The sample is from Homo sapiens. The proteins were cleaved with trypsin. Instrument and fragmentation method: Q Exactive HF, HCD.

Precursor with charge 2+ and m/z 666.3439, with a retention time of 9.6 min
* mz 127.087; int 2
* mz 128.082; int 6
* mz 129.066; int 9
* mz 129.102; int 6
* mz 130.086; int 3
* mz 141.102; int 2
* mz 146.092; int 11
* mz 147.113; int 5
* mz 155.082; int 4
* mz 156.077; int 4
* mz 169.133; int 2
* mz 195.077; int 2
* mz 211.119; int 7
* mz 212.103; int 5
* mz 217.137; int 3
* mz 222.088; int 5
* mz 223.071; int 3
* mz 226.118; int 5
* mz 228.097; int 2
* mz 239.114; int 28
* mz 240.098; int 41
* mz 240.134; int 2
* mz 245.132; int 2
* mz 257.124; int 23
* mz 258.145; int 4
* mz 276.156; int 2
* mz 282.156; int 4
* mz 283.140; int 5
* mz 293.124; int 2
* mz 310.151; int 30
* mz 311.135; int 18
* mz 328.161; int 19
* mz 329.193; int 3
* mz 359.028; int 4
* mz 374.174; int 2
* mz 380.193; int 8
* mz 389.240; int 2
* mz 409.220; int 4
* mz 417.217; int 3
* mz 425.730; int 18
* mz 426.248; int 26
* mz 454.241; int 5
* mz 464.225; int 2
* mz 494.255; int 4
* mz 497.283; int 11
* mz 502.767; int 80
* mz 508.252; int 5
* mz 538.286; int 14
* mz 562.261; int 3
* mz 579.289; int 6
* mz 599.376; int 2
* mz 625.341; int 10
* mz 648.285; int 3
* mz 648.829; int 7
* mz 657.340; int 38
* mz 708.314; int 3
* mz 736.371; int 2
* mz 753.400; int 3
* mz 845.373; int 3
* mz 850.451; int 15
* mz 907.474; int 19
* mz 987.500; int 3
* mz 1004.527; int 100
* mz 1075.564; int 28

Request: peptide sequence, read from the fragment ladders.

Precursor (2+) at m/z 666.3439: neutral mass 1330.673 Da.

Reading the y ions from the C-terminus, with water plus a proton (19.018) as the start:
y 329.193: +310.175 = a gap, left open
y 426.248: +97.055 = P
y 497.283: +71.035 = A
y 625.341: +128.058 = Q
y 753.400: +128.059 = Q
y 850.451: +97.051 = P
y 907.474: +57.023 = G
y 1004.527: +97.053 = P
y 1075.564: +71.037 = A
The last y ion falls 256.12 short of MH+, which corresponds to a mass that would fit Q + Q

With a proton (1.007) as the starting point, the b ladder from the N-terminus reads:
b2 257.124: +256.117 = a mass that would fit Q + Q
b3 328.161: +71.037 = A
b 579.289: +251.128 = a gap, left open

These steps get as far as [256.117 Da]APGPQQAP[310.175 Da], leaving the gaps open.

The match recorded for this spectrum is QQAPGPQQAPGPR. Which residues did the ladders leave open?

QQ weighs 256.117, for the gap of 256.117.
GPR weighs 310.175, for the gap of 310.175.
Whole peptide: calculated 1330.674 Da, measured 1330.673.

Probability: 99%
Fragment assignments: 329.193 y3 | 426.248 y4 | 497.283 y5 | 625.341 y6 | 753.400 y7 | 850.451 y8 | 425.730 y8^2 | 907.474 y9 | 454.241 y9^2 | 1004.527 y10 | 502.767 y10^2 | 1075.564 y11 | 538.286 y11^2 | 257.124 b2 | 328.161 b3 | 579.289 b6 | 409.220 y4-17 | 736.371 y7-17 | 417.217 y8-17^2 | 987.500 y10-17 | 494.255 y10-17^2 | 239.114 b2-18 | 240.098 b2-17 | 310.151 b3-18 | 311.135 b3-17 | 464.225 b5-18 | 562.261 b6-17 | 657.340 p-18^2 | 127.087 internal PG-28 | 155.082 internal PG | 226.118 internal PQ | 283.140 internal GPQ | 380.193 internal PGPQ | 508.252 internal PGPQQ